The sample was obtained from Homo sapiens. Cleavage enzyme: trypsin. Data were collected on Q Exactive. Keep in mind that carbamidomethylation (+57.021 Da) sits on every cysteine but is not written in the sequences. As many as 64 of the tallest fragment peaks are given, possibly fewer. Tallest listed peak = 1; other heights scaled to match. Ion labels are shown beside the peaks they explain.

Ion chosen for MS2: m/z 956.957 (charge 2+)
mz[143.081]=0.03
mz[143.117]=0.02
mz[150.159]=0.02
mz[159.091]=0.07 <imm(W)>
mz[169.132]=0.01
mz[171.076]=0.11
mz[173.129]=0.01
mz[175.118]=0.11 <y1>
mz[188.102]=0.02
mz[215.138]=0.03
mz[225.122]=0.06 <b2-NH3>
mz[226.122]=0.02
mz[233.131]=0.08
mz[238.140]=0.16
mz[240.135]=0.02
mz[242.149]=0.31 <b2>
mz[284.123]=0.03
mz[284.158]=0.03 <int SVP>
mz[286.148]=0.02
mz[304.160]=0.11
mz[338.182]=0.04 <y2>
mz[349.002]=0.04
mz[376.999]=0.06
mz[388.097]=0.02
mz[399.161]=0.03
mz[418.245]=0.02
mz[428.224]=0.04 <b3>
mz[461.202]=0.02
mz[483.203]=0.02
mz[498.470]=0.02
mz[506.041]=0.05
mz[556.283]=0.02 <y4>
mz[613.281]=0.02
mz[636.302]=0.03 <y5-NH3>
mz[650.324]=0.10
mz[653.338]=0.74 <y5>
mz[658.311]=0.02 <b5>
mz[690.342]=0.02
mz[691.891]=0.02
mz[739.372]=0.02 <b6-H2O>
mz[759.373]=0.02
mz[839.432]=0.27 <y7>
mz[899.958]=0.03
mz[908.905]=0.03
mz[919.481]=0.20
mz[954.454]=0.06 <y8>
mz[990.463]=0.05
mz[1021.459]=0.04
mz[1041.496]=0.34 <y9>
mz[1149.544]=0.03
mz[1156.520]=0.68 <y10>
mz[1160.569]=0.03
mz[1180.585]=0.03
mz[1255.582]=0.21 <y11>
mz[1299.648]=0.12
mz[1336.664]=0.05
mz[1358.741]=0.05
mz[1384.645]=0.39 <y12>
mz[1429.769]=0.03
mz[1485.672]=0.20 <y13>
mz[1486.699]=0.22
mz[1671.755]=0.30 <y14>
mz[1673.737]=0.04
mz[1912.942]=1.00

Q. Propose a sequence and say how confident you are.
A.
1. LQWTEVDSDSVPAFYR, probability 99%

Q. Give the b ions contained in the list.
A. b2, b3 and b5.

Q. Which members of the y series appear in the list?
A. y1, y2, y4, y5, y7, y8, y9, y10, y11, y12, y13 and y14.